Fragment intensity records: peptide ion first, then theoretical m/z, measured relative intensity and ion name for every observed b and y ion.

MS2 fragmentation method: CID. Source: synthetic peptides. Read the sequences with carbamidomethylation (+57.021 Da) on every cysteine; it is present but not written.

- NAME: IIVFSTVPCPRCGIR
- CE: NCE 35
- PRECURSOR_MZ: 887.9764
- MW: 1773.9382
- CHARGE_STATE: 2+
Product m/z int (%)     ion
-----------------------------------
288.2030    6           y2
326.2438    24          b3
345.2245    13          y3
473.3122    19          b4
505.2551    28          y4
508.2498    47          y8²⁺
557.7841    28          y9²⁺
560.3442    13          b5
608.3079    26          y10²⁺
635.8525    18          b11²⁺
651.8239    28          y11²⁺
661.3563    10          y5
661.3920    10          b6
715.8678    40          b12²⁺
725.3581    51          y12²⁺
744.3785    6           b13²⁺
758.4090    37          y6
760.4603    27          b7
774.8923    57          y13²⁺
800.9205    15          b14²⁺
831.4343    50          y14²⁺
857.5131    72          b8
918.4396    8           y7
1015.4924   100         y8
1017.5438   10          b9
1114.5608   17          y9
1114.5966   17          b10
1215.6085   23          y10
1270.6976   22          b11
1302.6405   15          y11
1430.7283   11          b12
1449.7090   17          y12
1487.7498   7           b13
1548.7773   9           y13
1600.8339   49          b14
$$$$

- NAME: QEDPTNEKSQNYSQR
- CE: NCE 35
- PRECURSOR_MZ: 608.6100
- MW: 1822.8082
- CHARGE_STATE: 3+
Product m/z int (%)     ion
-----------------------------------
175.1190    1           y1
258.1085    4           b2
277.1401    1           y4²⁺
303.1775    2           y2
334.1616    2           y5²⁺
373.1354    4           b3
390.2096    19          y3
398.1908    3           y6²⁺
441.7068    6           y7²⁺
470.1881    1           b4
471.7118    1           b8²⁺
505.7543    33          y8²⁺
515.2278    3           b9²⁺
553.2729    20          y4
570.2756    41          y9²⁺
571.2358    6           b5
579.2571    2           b10²⁺
636.2786    1           b11²⁺
667.3158    24          y5
677.8209    8           y11²⁺
685.2787    1           b6
717.8102    8           b12²⁺
726.3473    100         y12²⁺
761.3262    1           b13²⁺
783.8608    50          y13²⁺
795.3744    7           y6
814.3214    1           b7
825.3555    1           b14²⁺
848.3821    2           y14²⁺
882.4064    12          y7
942.4163    1           b8
1010.5014   1           y8
1139.5439   1           y9
$$$$

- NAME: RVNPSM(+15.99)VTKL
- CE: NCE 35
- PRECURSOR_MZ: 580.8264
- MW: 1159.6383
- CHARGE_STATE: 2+
Product m/z int (%)     ion
-----------------------------------
256.1768    1           b2
260.1969    23          y2
304.1778    1           y5²⁺
351.1736    3           b6²⁺
361.2445    10          y3
370.2197    17          b3
396.2202    2           y7²⁺
400.7078    1           b7²⁺
451.2317    29          b8²⁺
453.2417    1           y8²⁺
460.3130    16          y4
467.2725    11          b4
502.7759    6           y9²⁺
515.2791    27          b9²⁺
554.3045    14          b5
607.3484    1           y5
694.3804    1           y6
701.3399    27          b6
791.4332    7           y7
800.4083    46          b7
901.4560    100         b8
1004.5445   1           y9
1029.5510   9           b9
$$$$

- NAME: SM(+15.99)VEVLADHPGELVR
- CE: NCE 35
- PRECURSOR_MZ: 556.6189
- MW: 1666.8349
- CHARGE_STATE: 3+
Product m/z int (%)     ion
-----------------------------------
175.1190    1           y1
194.1394    1           y3²⁺
235.0747    11          b2
274.1874    1           y2
287.1714    1           y5²⁺
334.1431    5           b3
335.6978    1           y6²⁺
387.2714    1           y3
404.2272    3           y7²⁺
461.7407    3           y8²⁺
463.1857    3           b4
497.2592    10          y9²⁺
499.7342    2           b9²⁺
516.3140    1           y4
548.2606    1           b10²⁺
562.2542    1           b5
573.3355    1           y5
603.3355    15          y11²⁺
667.8568    39          y12²⁺
670.3882    7           y6
675.3382    2           b6
697.8347    1           b13²⁺
717.3910    100         y13²⁺
746.3753    1           b7
747.3689    1           b14²⁺
790.9087    1           y14²⁺
807.4471    1           y7
861.4022    1           b8
922.4741    1           y8
993.5112    1           y9
998.4612    1           b9
1095.5139   1           b10
1106.5953   1           y10
$$$$

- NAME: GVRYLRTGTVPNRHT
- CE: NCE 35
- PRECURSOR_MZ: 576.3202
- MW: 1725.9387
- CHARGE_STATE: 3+
Product m/z int (%)     ion
-----------------------------------
207.1164    1           y3²⁺
257.1244    9           y2
264.1379    1           y4²⁺
295.1765    1           b5²⁺
312.6642    15          y5²⁺
313.1983    15          b3
362.1985    3           y6²⁺
373.2270    18          b6²⁺
413.2256    2           y3
423.7509    4           b7²⁺
441.2330    3           y8²⁺
476.2616    2           b4
502.7854    12          b9²⁺
527.2685    43          y4
552.3196    21          b10²⁺
589.3456    7           b5
624.3212    60          y5
626.3495    12          y11²⁺
657.8675    14          b12²⁺
707.8811    40          y12²⁺
723.3896    12          y6
735.9180    100         b13²⁺
745.4468    3           b6
804.4475    6           b14²⁺
824.4373    4           y7
835.4659    2           y14²⁺
846.4944    1           b7
881.4588    5           y8
903.5159    2           b8
982.5065    8           y9
1004.5636   1           b9
1103.6320   1           b10
1314.7277   1           b12
$$$$

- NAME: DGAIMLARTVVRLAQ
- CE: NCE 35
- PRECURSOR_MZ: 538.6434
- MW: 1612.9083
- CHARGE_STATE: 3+
Product m/z int (%)     ion
-----------------------------------
173.0557    3           b2
218.1135    1           y2
244.0928    30          b3
244.1530    30          y4²⁺
293.6872    1           y5²⁺
331.1976    2           y3
343.2214    1           y6²⁺
357.1768    17          b4
414.7234    13          b8²⁺
465.2473    16          b9²⁺
471.7958    10          y8²⁺
487.2987    13          y4
488.2173    25          b5
507.3144    30          y9²⁺
514.7815    91          b10²⁺
563.8564    24          y10²⁺
564.3157    24          b11²⁺
586.3671    96          y5
601.3014    4           b6
629.3766    100         y11²⁺
642.3663    6           b12²⁺
672.3385    3           b7
685.9186    75          y12²⁺
698.9083    7           b13²⁺
721.4372    12          y13²⁺
734.4269    86          b14²⁺
749.9479    4           y14²⁺
786.4832    14          y7
828.4396    2           b8
929.4873    7           b9
1028.5558   1           b10
1126.7054   1           y10
$$$$

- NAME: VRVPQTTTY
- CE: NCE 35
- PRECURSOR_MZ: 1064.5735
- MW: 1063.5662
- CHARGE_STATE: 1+
Product m/z int (%)     ion
-----------------------------------
355.2452    21          b3
384.1765    4           y3
452.2980    2           b4
485.2242    8           y4
580.3566    12          b5
613.2828    4           y5
681.4042    10          b6
710.3356    100         y6
782.4519    16          b7
809.4039    30          y7
883.4996    41          b8
965.5051    7           y8
$$$$

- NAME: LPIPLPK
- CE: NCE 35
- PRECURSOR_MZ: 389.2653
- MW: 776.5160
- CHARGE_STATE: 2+
Product m/z int (%)     ion
-----------------------------------
147.1128    1           y1
211.1441    14          b2
227.6548    1           y4²⁺
244.1656    4           y2
284.1969    6           y5²⁺
324.2282    10          b3
332.7232    100         y6²⁺
357.2496    1           y3
421.2809    1           b4
454.3024    32          y4
534.3650    3           b5
567.3865    23          y5
631.4178    1           b6
664.4392    25          y6
$$$$

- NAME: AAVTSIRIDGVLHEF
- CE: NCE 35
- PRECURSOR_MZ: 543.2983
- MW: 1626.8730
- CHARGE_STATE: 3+
Product m/z int (%)     ion
-----------------------------------
166.0863    3           y1
242.1499    10          b3
273.1396    1           y4²⁺
295.1288    1           y2
322.6738    1           y5²⁺
343.1976    9           b4
350.2110    5           b7²⁺
351.1845    1           y6²⁺
406.7531    2           b8²⁺
430.2296    6           b5
432.1878    3           y3
464.2665    8           b9²⁺
465.2400    3           y8²⁺
492.7773    3           b10²⁺
545.2719    1           y4
598.8535    1           b12²⁺
599.8326    21          y10²⁺
643.3486    37          y11²⁺
644.3402    31          y5
667.3830    5           b13²⁺
693.8724    100         y12²⁺
699.4148    3           b7
701.3617    8           y6
731.9042    12          b14²⁺
743.4066    79          y13²⁺
778.9252    6           y14²⁺
812.4988    1           b8
816.3887    4           y7
927.5258    1           b9
929.4727    3           y8
984.5472    1           b10
1083.6157   1           b11
1085.5739   1           y9
1196.6997   1           b12
$$$$

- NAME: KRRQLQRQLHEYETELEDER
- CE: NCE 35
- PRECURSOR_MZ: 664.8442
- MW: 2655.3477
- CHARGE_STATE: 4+
Product m/z int (%)     ion
-----------------------------------
190.4592    1           b4³⁺
210.0979    1           y3²⁺
221.1559    1           b3²⁺
228.1539    1           b5³⁺
270.8401    1           b6³⁺
274.6192    1           y4²⁺
285.1852    1           b4²⁺
285.2033    1           b2
304.1616    17          y2
322.8738    1           b7³⁺
331.1612    1           y5²⁺
365.5600    1           b8³⁺
419.1885    1           y3
441.3045    1           b3
446.2064    10          y7²⁺
448.9410    2           b10³⁺
491.9552    2           b11³⁺
521.5705    1           y12³⁺
546.3096    3           b12³⁺
547.8363    3           b8²⁺
548.2311    3           y4
564.2567    1           y13³⁺
569.3630    1           b4
589.3238    10          b13³⁺
592.2593    1           y9²⁺
604.3784    2           b9²⁺
616.2904    1           y14³⁺
656.7806    7           y10²⁺
658.9766    5           y15³⁺
661.3151    1           y5
672.9078    1           b10²⁺
682.4471    1           b5
696.6713    1           y16³⁺
703.7153    2           b16³⁺
725.3101    1           y11²⁺
737.4291    3           b11²⁺
739.3575    1           y17³⁺
746.7294    8           b17³⁺
781.8521    1           y12²⁺
785.0718    100         b18³⁺
790.3577    5           y6
791.3912    2           y18³⁺
810.5057    2           b6
818.9608    1           b12²⁺
828.0859    4           b19³⁺
843.4249    1           y19³⁺
883.4821    2           b13²⁺
891.4054    4           y7
923.9319    1           y14²⁺
966.6068    1           b7
998.5272    1           b15²⁺
1020.4480   2           y8
1055.0692   1           b16²⁺
1094.6654   1           b8
1108.5326   1           y17²⁺
1119.5906   1           b17²⁺
1183.5114   1           y9
1241.6252   1           b19²⁺
1264.6337   1           y19²⁺
1312.5540   1           y10
1449.6128   1           y11
1690.7555   1           y13
$$$$